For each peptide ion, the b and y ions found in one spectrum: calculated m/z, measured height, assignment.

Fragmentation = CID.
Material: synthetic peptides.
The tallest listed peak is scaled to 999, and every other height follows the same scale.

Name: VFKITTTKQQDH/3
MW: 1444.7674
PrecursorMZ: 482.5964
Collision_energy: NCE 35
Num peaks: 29
156.077 125 y1
247.144 125 b2
264.114 34 y4++
271.104 29 y2
328.162 27 y5++
375.239 32 b3
378.685 43 y6++
396.237 17 b7++
399.162 26 y3
429.209 54 y7++
460.284 37 b8++
488.323 39 b4
524.313 18 b9++
527.221 158 y4
536.275 370 y9++
588.343 23 b10++
589.371 24 b5
600.323 999 y10++
645.856 338 b11++
655.316 70 y5
673.857 402 y11++
690.419 16 b6
756.363 56 y6
791.466 35 b7
857.411 26 y7
919.561 35 b8
958.459 22 y8
1047.620 3 b9
1071.543 9 y9

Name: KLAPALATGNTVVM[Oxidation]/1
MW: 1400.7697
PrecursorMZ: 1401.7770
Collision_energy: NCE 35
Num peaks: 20
410.276 2 b4
465.238 3 y4
481.313 11 b5
579.281 6 y5
594.397 48 b6
636.302 10 y6
665.434 98 b7
737.350 24 y7
766.482 84 b8
808.387 66 y8
823.504 34 b9
921.471 21 y9
937.547 96 b10
992.508 12 y10
1038.594 115 b11
1089.561 171 y11
1137.663 499 b12
1160.598 76 y12
1236.731 999 b13
1273.682 41 y13

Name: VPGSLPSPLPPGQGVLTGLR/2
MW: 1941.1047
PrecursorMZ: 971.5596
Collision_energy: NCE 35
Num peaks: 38
288.203 2 y2
341.182 14 b4
345.224 13 y3
446.272 39 y4
454.266 118 b5
499.293 11 y10++
547.819 107 y11++
551.319 15 b6
559.356 37 y5
638.351 46 b7
652.888 78 y13++
658.425 8 y6
715.446 47 y7
744.930 300 y15++
801.472 78 y16++
843.505 25 y8
844.988 16 y17++
848.488 332 b9
873.499 32 y18++
900.526 33 y9
922.025 225 y19++
945.540 31 b10
997.579 75 y10
1042.593 6 b11
1094.632 999 y11
1099.615 17 b12
1207.716 28 y12
1227.673 33 b13
1284.695 10 b14
1304.769 278 y13
1383.763 17 b15
1391.801 40 y14
1488.853 635 y15
1496.847 12 b16
1597.895 19 b17
1601.937 25 y16
1745.991 17 y18
1768.000 21 b19

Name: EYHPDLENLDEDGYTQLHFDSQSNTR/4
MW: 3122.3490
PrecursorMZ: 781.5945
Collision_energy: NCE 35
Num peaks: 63
264.116 6 b4++
276.167 3 y2
293.113 6 b2
303.154 1 y5++
378.172 1 b6++
390.210 11 y3
404.183 4 y7++
430.172 23 b3
442.693 15 b7++
477.242 56 y4
478.564 30 y12+++
499.714 72 b8++
527.225 4 b4
532.918 16 y13+++
546.247 71 y9++
556.256 256 b9++
590.268 13 y15+++
605.300 85 y5
613.770 254 b10++
633.282 77 y16+++
642.252 29 b5
666.818 131 y11++
671.624 105 y17+++
678.291 254 b11++
692.332 50 y6
709.319 124 y18+++
717.342 747 y12++
723.984 31 b18+++
735.805 429 b12++
747.333 113 y19+++
755.336 105 b6
764.315 346 b13++
773.006 544 b19+++
790.347 23 y20+++
798.874 284 y13++
807.359 7 y7
827.384 753 y14++
840.359 24 b21+++
845.847 199 b14++
866.384 57 y22+++
883.045 22 b22+++
884.898 980 y15++
912.056 39 b23+++
944.422 28 y24+++
949.419 619 y16++
954.428 35 y8
960.400 60 b16++
983.753 6 b25+++
998.421 497 b8
1006.933 999 y17++
1016.942 41 b17++
1063.475 89 y18++
1085.472 26 b18++
1091.486 19 y9
1111.505 99 b9
1120.496 36 y19++
1204.571 20 y10
1216.519 27 b20++
1226.532 45 b10
1355.575 4 b11
1367.581 2 b23++
1433.677 3 y12
1527.623 5 b13

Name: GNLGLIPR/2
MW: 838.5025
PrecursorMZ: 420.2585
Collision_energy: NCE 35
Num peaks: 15
172.072 234 b2
175.119 10 y1
272.172 574 y2
278.184 1 y5++
285.156 430 b3
334.726 126 y6++
342.177 126 b4
385.256 882 y3
391.748 16 y7++
455.261 433 b5
498.340 223 y4
555.361 999 y5
568.345 281 b6
665.398 11 b7
668.445 224 y6

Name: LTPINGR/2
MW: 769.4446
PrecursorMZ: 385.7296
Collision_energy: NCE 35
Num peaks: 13
175.119 1 y1
215.139 176 b2
232.140 1 y2
278.664 999 y5++
312.192 1 b3
329.188 6 y6++
346.183 10 y3
425.276 2 b4
459.267 5 y4
539.319 1 b5
556.320 429 y5
596.340 1 b6
657.368 2 y6

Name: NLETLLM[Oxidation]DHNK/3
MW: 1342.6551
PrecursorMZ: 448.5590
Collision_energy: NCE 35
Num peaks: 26
147.113 12 y1
199.611 15 y3++
228.134 188 b2
257.124 9 y4++
261.156 24 y2
330.642 21 y5++
357.177 52 b3
387.184 116 y6++
398.215 14 y3
443.726 13 y7++
458.225 10 b4
494.250 256 y8++
513.242 61 y4
542.261 37 b9++
558.771 999 y9++
571.309 11 b5
599.282 20 b10++
615.313 141 y10++
660.277 9 y5
684.393 6 b6
773.361 3 y6
831.428 2 b7
886.445 2 y7
946.455 3 b8
987.493 1 y8
1083.514 1 b9

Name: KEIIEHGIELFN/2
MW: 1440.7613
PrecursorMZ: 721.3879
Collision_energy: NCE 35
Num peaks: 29
258.145 12 b2
280.129 70 y2
371.229 19 b3
375.711 5 b6++
393.213 21 y3
404.222 3 b7++
415.214 2 y7++
460.764 16 b8++
484.313 38 b4
522.256 22 y4
525.285 54 b9++
536.277 1 y9++
581.827 281 b10++
613.356 48 b5
635.340 13 y5
655.361 999 b11++
657.340 37 y11++
692.361 40 y6
750.414 97 b6
807.436 14 b7
829.420 65 y7
920.520 117 b8
958.463 42 y8
1049.563 106 b9
1071.547 29 y9
1162.647 157 b10
1184.631 28 y10
1309.715 25 b11
1313.674 29 y11

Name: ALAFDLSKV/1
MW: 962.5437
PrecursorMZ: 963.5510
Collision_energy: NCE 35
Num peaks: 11
333.213 103 y3
403.234 106 b4
446.297 440 y4
518.261 626 b5
561.324 250 y5
631.345 855 b6
708.393 480 y6
718.377 937 b7
779.430 488 y7
846.472 999 b8
892.514 124 y8

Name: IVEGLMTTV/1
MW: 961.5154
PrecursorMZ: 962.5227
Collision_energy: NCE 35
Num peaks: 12
320.182 8 y3
342.202 28 b3
399.224 113 b4
451.222 119 y4
512.308 271 b5
564.306 26 y5
621.328 150 y6
643.348 787 b6
744.396 688 b7
750.370 397 y7
845.444 999 b8
849.439 17 y8

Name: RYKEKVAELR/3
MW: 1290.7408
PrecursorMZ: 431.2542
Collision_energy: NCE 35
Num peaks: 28
175.119 58 y1
209.126 1 y3++
224.637 5 b3++
288.203 774 y2
289.158 131 b4++
294.179 17 y5++
320.172 27 b2
353.206 999 b5++
358.227 122 y6++
402.740 525 b6++
417.246 235 y3
422.748 81 y7++
438.259 55 b7++
448.267 193 b3
486.795 25 y8++
488.283 910 y4
502.780 955 b8++
559.322 164 b9++
568.327 63 y9++
577.309 187 b4
587.351 600 y5
705.404 82 b5
715.446 44 y6
804.473 5 b6
844.489 8 y7
875.510 1 b7
972.584 4 y8
1117.636 1 b9